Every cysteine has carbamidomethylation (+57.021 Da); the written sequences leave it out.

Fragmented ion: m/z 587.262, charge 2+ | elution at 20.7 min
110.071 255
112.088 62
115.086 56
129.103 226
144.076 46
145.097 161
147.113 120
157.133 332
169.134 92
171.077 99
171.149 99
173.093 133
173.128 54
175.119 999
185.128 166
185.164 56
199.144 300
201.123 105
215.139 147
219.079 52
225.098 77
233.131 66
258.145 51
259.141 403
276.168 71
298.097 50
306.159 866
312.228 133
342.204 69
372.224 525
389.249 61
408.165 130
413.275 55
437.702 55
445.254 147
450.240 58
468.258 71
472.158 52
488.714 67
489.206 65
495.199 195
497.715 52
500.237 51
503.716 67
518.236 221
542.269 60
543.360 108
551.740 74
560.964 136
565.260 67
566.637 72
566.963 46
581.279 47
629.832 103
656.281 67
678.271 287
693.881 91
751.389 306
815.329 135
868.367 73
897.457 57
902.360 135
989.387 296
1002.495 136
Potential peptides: {"ALSSHCPDMR": "confident"}
Chemical formula: C46H76N16O16S2 | Intensity explained: 49% | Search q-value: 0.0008 | Protein: Beta-1,4-glucuronyltransferase 1 (B4GAT1, O43505) | Precursor neutral mass: 1172.509 Da | Peptide ends: one end was not made by the enzyme
Ions assigned: 175.119 y1, 306.159 y2, 518.236 y4, 678.271 y5, 815.329 y6, 408.165 y6 2+, 902.360 y7, 989.387 y8, 495.199 y8 2+, 551.740 y9 2+, 185.128 b2, 656.281 b6, 868.367 b8, 157.133 a2, 173.128 internal-LS-CO, 201.123 internal-LS, 225.098 internal-SH, 298.097 internal-HC, 472.158 internal-SSHC, 110.071 immonium H, 112.088 immonium R-NH3

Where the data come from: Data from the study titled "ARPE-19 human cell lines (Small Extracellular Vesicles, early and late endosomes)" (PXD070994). organism=Homo sapiens. Experimental condition: strain: ARPE-19; material: late endosomes; genotype: wild type. Enzymatic digestion was performed using trypsin. Mass spectrometer used: Q Exactive HF.